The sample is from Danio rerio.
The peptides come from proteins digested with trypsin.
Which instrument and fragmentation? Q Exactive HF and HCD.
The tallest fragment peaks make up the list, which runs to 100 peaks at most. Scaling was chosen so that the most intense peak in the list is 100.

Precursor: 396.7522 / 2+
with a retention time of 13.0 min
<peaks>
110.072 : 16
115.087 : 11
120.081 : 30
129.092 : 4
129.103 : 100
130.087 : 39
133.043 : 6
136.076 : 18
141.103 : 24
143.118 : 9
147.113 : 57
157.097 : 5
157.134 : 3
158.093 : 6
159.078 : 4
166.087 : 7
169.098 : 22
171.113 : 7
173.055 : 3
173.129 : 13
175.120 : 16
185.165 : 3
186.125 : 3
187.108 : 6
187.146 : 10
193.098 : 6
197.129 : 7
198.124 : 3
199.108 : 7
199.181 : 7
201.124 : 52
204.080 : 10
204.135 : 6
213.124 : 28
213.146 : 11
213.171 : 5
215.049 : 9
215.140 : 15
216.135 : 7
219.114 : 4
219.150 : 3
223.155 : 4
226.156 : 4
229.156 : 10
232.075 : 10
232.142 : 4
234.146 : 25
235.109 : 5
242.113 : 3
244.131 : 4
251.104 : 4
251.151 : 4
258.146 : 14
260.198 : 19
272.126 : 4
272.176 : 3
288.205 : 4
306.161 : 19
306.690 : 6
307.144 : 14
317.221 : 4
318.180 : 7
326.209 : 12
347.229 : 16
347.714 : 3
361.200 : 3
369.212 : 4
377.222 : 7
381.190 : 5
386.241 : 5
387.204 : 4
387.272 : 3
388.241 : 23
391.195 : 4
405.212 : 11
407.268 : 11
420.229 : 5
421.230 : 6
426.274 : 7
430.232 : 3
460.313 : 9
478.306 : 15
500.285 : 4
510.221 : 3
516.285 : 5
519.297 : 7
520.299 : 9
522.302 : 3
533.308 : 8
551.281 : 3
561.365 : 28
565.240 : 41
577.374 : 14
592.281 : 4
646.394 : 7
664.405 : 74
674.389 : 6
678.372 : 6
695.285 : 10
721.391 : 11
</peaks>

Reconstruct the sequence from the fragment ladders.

The precursor is at m/z 396.7522, its charge is 2+, and its neutral mass is 791.490 Da.

y series from the C-terminal end, starting value H2O + H+ (19.018):
y1 147.113: +128.095 = K
y2 260.198: +113.085 = L/I
y3 407.268: +147.070 = F
y4 478.306: +71.038 = A
y5 577.374: +99.068 = V
y6 664.405: +87.031 = S
From the final y ion to the full peptide (MH+): 128.09 = K

Series: b; read from: N-terminus; start: a proton (1.007):
b2 216.135: +215.128 = perhaps K + S (order unknown)
b4 386.241: +170.106 = perhaps A + V, or G + L/I (order unknown)
b5 533.308: +147.067 = F
b6 646.394: +113.086 = L/I
From the last b ion to the whole peptide (MH+ - H2O): 128.09 = K

The sequence assigned to this spectrum is KSVAFLK, and its computed mass is 791.491 Da. Telling L from I takes more than these masses.

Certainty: 99%
What each peak is:
120.081  Imm-F
129.103  y1-H2O
130.087  y1-NH3
147.113  y1
198.124  b2-H2O
199.108  b2-NH3
216.135  b2
258.146  SVA internal
260.198  y2
318.180  VAF internal
369.212  b4-NH3
386.241  b4
388.241  parent-NH3^2+
405.212  SVAF internal
407.268  y3
478.306  y4
516.285  b5-NH3
533.308  b5
577.374  y5
646.394  b6
664.405  y6